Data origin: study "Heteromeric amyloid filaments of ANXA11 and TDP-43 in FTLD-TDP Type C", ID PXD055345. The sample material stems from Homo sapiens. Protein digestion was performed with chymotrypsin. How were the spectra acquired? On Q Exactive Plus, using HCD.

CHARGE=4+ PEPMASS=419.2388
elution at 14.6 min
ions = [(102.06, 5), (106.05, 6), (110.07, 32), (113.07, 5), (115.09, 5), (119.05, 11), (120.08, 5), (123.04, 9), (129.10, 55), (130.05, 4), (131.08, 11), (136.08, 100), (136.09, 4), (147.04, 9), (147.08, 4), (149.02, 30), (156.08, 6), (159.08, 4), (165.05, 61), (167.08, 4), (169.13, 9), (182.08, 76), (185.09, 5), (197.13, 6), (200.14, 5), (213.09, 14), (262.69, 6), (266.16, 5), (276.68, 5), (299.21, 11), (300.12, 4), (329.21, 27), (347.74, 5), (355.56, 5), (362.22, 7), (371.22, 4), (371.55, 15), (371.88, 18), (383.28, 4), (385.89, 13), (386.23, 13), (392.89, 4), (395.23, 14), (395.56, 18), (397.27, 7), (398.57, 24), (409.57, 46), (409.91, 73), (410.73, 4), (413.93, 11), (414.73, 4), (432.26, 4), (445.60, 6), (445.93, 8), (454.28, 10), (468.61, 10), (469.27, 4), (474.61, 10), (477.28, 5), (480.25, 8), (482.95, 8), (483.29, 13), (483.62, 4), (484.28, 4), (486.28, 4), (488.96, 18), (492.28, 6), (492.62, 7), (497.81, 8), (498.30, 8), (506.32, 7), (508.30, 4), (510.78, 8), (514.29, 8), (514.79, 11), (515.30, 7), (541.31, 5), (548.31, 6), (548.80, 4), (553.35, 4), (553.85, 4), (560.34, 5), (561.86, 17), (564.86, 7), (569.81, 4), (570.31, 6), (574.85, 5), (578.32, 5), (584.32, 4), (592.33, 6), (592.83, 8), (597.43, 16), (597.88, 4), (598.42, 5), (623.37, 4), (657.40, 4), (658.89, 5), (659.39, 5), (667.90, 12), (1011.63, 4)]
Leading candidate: RIKAKPVNSKPDSAY
Probability correct: 99%
PTMs: none
Elemental formula: C74H124N22O22
Matched intensity: 26%
Bonds covered: 8 of 14
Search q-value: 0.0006
Source protein: Fatty acid CoA ligase Acsl3 (ACSL3, O95573)
Protein's organism: Homo sapiens
Precursor neutral mass: 1672.926 Da
Peptide ends: one end was not made by the enzyme
Ion assignments: 136.08 [immonium Y] | 182.08 [y1] | 299.21 [b5++] | 300.12 [PDS internal] | 347.74 [b6++] | 397.27 [b7++] | 414.73 [precursor-H2O++++] | 445.60 [b12+++] | 445.93 [b12+++ isotope] | 474.61 [b13+++] | 497.81 [b9++] | 553.35 [b10-NH3++] | 553.85 [b10-NH3++ isotope] | 561.86 [b10++] | 597.43 [b5] | 658.89 [b12-H2O++] | 659.39 [b12-NH3++] | 667.90 [b12++]